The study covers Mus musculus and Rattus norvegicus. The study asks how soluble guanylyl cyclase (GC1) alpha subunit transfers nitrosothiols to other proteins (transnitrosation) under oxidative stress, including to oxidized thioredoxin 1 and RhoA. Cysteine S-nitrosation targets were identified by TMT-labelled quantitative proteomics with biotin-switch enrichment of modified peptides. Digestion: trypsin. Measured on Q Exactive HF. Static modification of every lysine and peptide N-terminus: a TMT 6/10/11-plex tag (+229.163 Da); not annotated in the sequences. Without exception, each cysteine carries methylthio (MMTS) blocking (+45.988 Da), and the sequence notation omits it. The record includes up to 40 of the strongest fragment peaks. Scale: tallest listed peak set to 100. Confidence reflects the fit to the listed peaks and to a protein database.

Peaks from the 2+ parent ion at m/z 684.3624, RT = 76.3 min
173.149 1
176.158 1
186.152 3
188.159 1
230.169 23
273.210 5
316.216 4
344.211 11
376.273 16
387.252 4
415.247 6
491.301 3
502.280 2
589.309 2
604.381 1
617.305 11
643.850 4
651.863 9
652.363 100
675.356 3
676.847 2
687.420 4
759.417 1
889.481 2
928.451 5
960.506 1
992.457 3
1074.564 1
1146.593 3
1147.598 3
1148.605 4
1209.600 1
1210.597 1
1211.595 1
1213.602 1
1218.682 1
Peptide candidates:
* NASDM[+15.9949]IDK (0.99)
PTMs: oxidation on M5 | Formula: C51[13C]8H100N12[15N]2O20S | Theoretical neutral mass: 1366.7168 Da | Precursor error: -4.8 ppm | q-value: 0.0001 | Neutral mass: 1366.710 Da
What each peak is: 230.17 cleaved tag | 316.22 a1 | 344.21 b1 | 376.27 y1 | 387.25 a2 | 415.25 b2 | 491.30 y2 | 502.28 b3 | 589.31 a4 | 604.38 y3 | 617.31 b4 | 652.36 precursor-64(2+) | 675.36 precursor-18(2+) | 687.42 y4-64 | 889.48 y6-64 | 928.45 b7-64 | 992.46 b7